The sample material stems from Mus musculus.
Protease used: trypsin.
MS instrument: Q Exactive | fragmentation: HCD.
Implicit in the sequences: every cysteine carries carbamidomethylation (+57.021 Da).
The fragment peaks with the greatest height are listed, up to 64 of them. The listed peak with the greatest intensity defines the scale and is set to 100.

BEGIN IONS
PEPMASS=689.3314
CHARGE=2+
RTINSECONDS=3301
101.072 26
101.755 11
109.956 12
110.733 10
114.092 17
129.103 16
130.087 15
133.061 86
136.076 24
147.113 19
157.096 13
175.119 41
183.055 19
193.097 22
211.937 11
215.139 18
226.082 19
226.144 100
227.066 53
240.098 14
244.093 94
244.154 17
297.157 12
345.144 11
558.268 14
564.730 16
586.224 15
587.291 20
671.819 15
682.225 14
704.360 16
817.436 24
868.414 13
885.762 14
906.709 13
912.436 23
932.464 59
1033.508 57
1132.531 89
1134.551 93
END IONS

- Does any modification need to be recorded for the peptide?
  No reportable modification.

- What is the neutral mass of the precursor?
  The neutral mass is 1376.648 Da, from (m/z − 1.00728) × 2.

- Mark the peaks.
  147.113 y1, 704.360 y6, 817.436 y7, 932.464 y8, 1033.508 y9, 1134.551 y10, 244.093 b2, 345.144 b3, 129.103 y1-H2O, 130.087 y1-NH3, 226.082 b2-H2O, 227.066 b2-NH3, 101.072 imm(Q)

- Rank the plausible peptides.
  DQTTDLNNSLEK (high, 99%)

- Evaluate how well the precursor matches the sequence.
  From the calculated m/z, 689.3283, an error of +4.6 ppm follows.

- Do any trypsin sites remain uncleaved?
  There are none.